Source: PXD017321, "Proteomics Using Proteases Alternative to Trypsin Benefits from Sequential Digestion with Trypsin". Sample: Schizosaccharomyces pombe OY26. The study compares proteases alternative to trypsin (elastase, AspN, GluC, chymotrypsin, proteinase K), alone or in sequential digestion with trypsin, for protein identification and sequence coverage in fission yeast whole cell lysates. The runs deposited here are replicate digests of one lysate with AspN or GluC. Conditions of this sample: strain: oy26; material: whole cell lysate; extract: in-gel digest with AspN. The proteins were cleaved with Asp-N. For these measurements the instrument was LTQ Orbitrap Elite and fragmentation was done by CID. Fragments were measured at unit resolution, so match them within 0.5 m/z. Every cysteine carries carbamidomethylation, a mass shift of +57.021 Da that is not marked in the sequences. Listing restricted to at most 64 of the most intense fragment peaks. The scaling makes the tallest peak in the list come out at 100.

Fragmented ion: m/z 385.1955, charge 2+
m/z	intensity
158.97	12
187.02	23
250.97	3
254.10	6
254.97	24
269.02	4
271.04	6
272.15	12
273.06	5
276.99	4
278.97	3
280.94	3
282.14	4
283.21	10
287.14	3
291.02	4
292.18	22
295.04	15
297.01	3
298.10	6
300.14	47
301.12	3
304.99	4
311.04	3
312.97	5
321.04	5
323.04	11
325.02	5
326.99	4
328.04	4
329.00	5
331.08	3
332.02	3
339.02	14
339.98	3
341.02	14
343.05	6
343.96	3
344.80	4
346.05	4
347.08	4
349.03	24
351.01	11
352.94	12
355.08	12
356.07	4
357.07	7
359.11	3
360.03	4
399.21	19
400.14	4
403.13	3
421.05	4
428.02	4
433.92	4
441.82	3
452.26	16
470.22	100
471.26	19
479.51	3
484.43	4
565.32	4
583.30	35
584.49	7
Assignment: DAIATAHA
Estimated confidence: very strong, 99%
Also possible: -
Formula: C32H52N10O12
Calculated mass: 768.3766 Da
Precursor error: -0.2 ppm
Intensity explained: 49%
Protein match: Myosin-1 (myo1, Q9Y7Z8)
Taxon: Schizosaccharomyces pombe
Fragment assignments:
158.97	12	a2
187.02	23	b2
250.97	3	?
254.10	6	?
254.97	24	?
269.02	4	?
271.04	6	?
272.15	12	a3
273.06	5	?
276.99	4	?
278.97	3	?
280.94	3	?
282.14	4	b3-H2O
283.21	10	?
287.14	3	?
291.02	4	?
292.18	22	y6++
295.04	15	?
297.01	3	?
298.10	6	y3
300.14	47	b3
301.12	3	?
304.99	4	?
311.04	3	?
312.97	5	?
321.04	5	?
323.04	11	?
325.02	5	?
326.99	4	?
328.04	4	?
329.00	5	?
331.08	3	?
332.02	3	?
339.02	14	?
339.98	3	?
341.02	14	?
343.05	6	?
343.96	3	?
344.80	4	?
346.05	4	?
347.08	4	?
349.03	24	?
351.01	11	?
352.94	12	?
355.08	12	?
356.07	4	?
357.07	7	?
359.11	3	?
360.03	4	?
399.21	19	y4
400.14	4	y4 iso1
403.13	3	?
421.05	4	?
428.02	4	?
433.92	4	?
441.82	3	?
452.26	16	?
470.22	100	y5
471.26	19	y5 iso1
479.51	3	?
484.43	4	?
565.32	4	y6-H2O
583.30	35	y6
584.49	7	y6 iso1